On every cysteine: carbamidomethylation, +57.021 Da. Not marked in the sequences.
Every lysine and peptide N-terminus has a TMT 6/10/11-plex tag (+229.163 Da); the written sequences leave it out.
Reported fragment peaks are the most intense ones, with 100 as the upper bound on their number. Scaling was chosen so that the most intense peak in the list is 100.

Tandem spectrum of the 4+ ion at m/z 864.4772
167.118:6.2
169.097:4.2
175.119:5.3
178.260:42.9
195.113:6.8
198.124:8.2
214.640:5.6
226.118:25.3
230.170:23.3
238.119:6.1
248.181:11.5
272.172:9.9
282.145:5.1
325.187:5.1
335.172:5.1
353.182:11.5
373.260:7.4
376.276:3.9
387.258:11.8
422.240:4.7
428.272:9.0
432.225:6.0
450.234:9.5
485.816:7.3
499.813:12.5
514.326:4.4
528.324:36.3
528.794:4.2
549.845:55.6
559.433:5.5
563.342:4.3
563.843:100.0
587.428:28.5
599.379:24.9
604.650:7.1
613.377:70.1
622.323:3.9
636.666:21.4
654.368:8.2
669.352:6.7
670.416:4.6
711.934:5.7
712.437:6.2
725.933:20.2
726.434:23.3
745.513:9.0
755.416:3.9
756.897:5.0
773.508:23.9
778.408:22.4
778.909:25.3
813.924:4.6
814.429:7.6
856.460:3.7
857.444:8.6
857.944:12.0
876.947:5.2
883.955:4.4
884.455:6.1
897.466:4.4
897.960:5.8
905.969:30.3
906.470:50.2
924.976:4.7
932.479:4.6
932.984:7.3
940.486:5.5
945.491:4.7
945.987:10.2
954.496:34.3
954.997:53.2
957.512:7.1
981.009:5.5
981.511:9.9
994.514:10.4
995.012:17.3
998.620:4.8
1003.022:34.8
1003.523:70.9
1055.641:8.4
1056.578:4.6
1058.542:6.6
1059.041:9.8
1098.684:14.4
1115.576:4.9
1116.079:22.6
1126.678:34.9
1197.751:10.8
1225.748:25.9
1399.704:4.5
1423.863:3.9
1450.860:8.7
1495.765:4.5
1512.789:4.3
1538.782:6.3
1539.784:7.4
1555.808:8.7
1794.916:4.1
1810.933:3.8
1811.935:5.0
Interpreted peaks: y1 = 175.119 | y2 = 272.172 | y3 = 428.272 | y3++ = 214.640 | y5 = 654.368 | y6 = 755.416 | y7 = 856.460 | y8 = 957.512 | y9 = 1056.578 | y9++ = 528.794 | y14 = 1555.808 | y14++ = 778.408 | y15++ = 813.924 | y16++ = 857.444 | y17 = 1810.933 | y17++ = 905.969 | y18++ = 954.496 | y18+++ = 636.666 | y19++ = 1003.022 | y21++ = 1115.576 | b1 = 587.428 | b2 = 773.508 | b2++ = 387.258 | b4 = 998.620 | b4++ = 499.813 | b5 = 1055.641 | b5++ = 528.324 | b6 = 1126.678 | b6++ = 563.843 | b7 = 1225.748 | b7++ = 613.377 | b9 = 1450.860 | b9++ = 725.933 | y8-NH3 = 940.486 | y14-NH3 = 1538.782 | y18-H2O++ = 945.491 | y18-NH3++ = 945.987 | y19-NH3++ = 994.514 | y20-NH3++ = 1058.542 | a1 = 559.433 | a2 = 745.513 | a6 = 1098.684 | a7 = 1197.751 | int PP-CO = 167.118 | int AP = 169.097 | int PP = 195.113 | int PQ-CO = 198.124 | int PQ = 226.118 | int PPS = 282.145 | int VPQ = 325.187 | int PPSA = 353.182 | int VPQP = 422.240 | int PPPSA = 450.234 | intact tag = 230.170 | b9++ isotope = 726.434 | y14++ isotope = 778.909 | y15++ isotope = 814.429 | y16++ isotope = 857.944 | y17++ isotope = 906.470 | y18++ isotope = 954.997 | y19-NH3++ isotope = 995.012 | y19++ isotope = 1003.523 | y20-NH3++ isotope = 1059.041 | y14-NH3 isotope = 1539.784 | y17 isotope = 1811.935
Putative IDs:
1) KWPQGAVPQPPPSAPATTEVTTTPERPR	0.99
Modified residues: only the fixed ones
Calculated monoisotopic mass: 3453.8774 Da
Precursor error: +0.7 ppm
Explained intensity: 77%
Bonds covered: 20 of 27
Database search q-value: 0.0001
Precursor neutral mass: 3453.880 Da
Order not fixed by the main ion series: P3-Q4, P8-Q9, P15-E19, P24-E25

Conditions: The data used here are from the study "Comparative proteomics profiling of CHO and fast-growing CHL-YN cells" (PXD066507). The sample analysed here came from Cricetulus griseus. Conditions of this sample: tmt channels: CHO-K1-IgG cells, CHL-YN-IgG cells, lung tissue (triplicates); fraction: 24. enzyme=trypsin. Spectra were acquired by HCD fragmentation; the instrument was Orbitrap Fusion Lumos.